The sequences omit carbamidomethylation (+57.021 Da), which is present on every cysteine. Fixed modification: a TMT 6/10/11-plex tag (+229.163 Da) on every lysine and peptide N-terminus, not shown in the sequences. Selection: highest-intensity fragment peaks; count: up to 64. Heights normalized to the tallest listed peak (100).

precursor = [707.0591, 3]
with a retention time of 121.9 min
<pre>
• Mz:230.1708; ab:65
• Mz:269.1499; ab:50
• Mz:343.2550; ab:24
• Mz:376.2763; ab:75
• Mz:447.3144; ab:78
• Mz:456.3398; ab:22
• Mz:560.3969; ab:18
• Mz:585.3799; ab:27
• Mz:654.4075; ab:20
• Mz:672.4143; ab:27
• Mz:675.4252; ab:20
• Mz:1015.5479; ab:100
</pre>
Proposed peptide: LLESVEDMLANDIAK
Conf.: confident
Monoisotopic mass: 2118.1648 Da
Matched intensity: 90%
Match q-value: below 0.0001
Precursor neutral mass: 2118.155 Da
Residues whose order the peaks leave open: V5-D7, M8-N11
Assigned peaks: {"whole tag": 230.17, "b1": 343.26, "y1": 376.28, "y2": 447.31, "b2": 456.34, "y3": 560.40, "b3": 585.38, "b4-H2O": 654.41, "b4": 672.41, "y4": 675.43, "b7": 1015.55}

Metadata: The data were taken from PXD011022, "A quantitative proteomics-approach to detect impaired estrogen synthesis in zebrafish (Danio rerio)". organism=Danio rerio. Sample details: material: testis; time: 21 days exposure. Proteolysis was carried out with trypsin. Mass spectrometer used: Q Exactive.